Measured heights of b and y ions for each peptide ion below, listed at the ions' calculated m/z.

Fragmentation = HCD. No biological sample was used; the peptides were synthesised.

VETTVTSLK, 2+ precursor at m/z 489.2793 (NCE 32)
147.113 80 y1
229.118 589 b2
260.197 60 y2
330.166 30 b3
347.229 150 y3
448.277 290 y4
547.345 170 y5
648.393 210 y6
749.440 999 y7
878.483 260 y8

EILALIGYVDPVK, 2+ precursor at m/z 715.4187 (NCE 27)
147.113 40 y1
243.134 370 b2
343.234 290 y3
356.218 240 b3
427.255 470 b4
458.261 140 y4
502.295 20 y9(2+)
540.339 360 b5
557.329 90 y5
594.355 20 y11(2+)
653.423 70 b6
710.445 20 b7
720.393 160 y6
777.414 999 y7
873.508 20 b8
890.498 619 y8
1003.582 330 y9
1074.619 260 y10
1187.703 180 y11

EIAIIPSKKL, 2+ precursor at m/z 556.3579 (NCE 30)
132.102 60 y1
243.134 270 b2
260.197 110 y2
314.171 310 b3
343.234 60 y6(2+)
427.255 210 b4
435.295 160 y8(2+)
491.837 40 y9(2+)
540.339 50 b5
572.377 999 y5
685.461 529 y6
798.545 100 y7
869.582 420 y8

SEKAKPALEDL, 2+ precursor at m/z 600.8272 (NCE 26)
132.102 80 y1
217.082 160 b2
247.129 280 y2
345.177 60 b3
376.171 60 y3
413.245 70 b8(2+)
416.214 220 b4
477.766 380 b9(2+)
489.255 30 y4
492.790 410 y9(2+)
535.280 999 b10(2+)
544.309 280 b5
557.311 50 y10(2+)
560.293 20 y5
657.345 330 y6
712.399 90 b7
785.440 130 y7
825.483 240 b8
856.477 360 y8
954.525 280 b9
984.572 200 y9
1069.552 70 b10

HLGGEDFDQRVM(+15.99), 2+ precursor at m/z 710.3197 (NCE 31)
251.150 999 b2
308.172 42 b3
365.193 21 b4
494.236 42 b5
549.281 354 y4
578.263 62 b10(2+)
609.263 83 b6
627.797 62 b11(2+)
641.790 42 y11(2+)
664.308 42 y5
756.331 21 b7
811.377 104 y6
871.358 208 b8
926.404 62 y7
1055.446 42 y8
1112.468 62 y9
1169.489 749 y10
1282.573 208 y11

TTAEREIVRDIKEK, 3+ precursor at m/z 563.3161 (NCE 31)
147.113 430 y1
203.103 80 b2
276.155 130 y2
500.811 100 y8(2+)
517.334 110 y4
528.793 50 b9(2+)
586.307 480 b10(2+)
632.361 40 y5
642.849 80 b11(2+)
688.326 90 b6
706.896 859 b12(2+)
707.904 180 y11(2+)
743.423 100 y12(2+)
771.418 999 b13(2+)
793.947 30 y13(2+)

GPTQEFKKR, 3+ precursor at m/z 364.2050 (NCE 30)
155.081 150 b2
175.119 200 y1
216.158 40 y3(2+)
289.692 220 y4(2+)
303.214 180 y2
354.214 60 y5(2+)
418.243 80 y6(2+)
431.309 130 y3
468.767 999 y7(2+)
517.293 60 y8(2+)
578.377 250 y4
707.420 480 y5
835.478 80 y6

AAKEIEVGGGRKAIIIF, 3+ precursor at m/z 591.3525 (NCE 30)
143.081 80 b2
166.086 999 y1
271.176 80 b3
279.170 380 y2
321.676 50 b6(2+)
399.721 20 b8(2+)
400.219 250 b4
513.303 110 b5
565.856 60 y11(2+)
630.377 60 y12(2+)
634.359 170 b13(2+)
642.346 300 b6
686.919 120 y13(2+)
690.902 609 b14(2+)
741.414 100 b7
747.444 849 b15(2+)
751.440 250 y14(2+)
803.986 110 b16(2+)
815.488 110 y15(2+)
1031.636 30 y10

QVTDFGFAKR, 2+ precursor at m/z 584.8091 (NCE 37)
175.119 659 y1
228.134 100 b2
289.674 20 y5(2+)
303.214 70 y2
329.182 40 b3
363.208 110 y6(2+)
374.251 140 y3
420.722 30 y7(2+)
471.246 40 y8(2+)
521.319 150 y4
578.341 729 y5
725.409 899 y6
840.436 390 y7
941.484 999 y8
1040.552 120 y9

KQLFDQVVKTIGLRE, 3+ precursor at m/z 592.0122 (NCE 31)
148.060 193 y1
257.161 97 b2
304.162 32 y2
370.245 97 b3
380.703 64 b6(2+)
408.751 193 y7(2+)
417.246 64 y3
458.285 64 y8(2+)
474.267 419 y4
517.313 32 b4
571.848 225 y10(2+)
587.351 419 y5
594.343 64 b10(2+)
629.362 193 y11(2+)
632.340 193 b5
688.399 967 y6
702.896 419 y12(2+)
759.438 999 y13(2+)
816.494 677 y7
823.467 709 y14(2+)
859.467 290 b7
915.562 322 y8
958.536 225 b8
1014.631 64 y9
1257.716 32 y11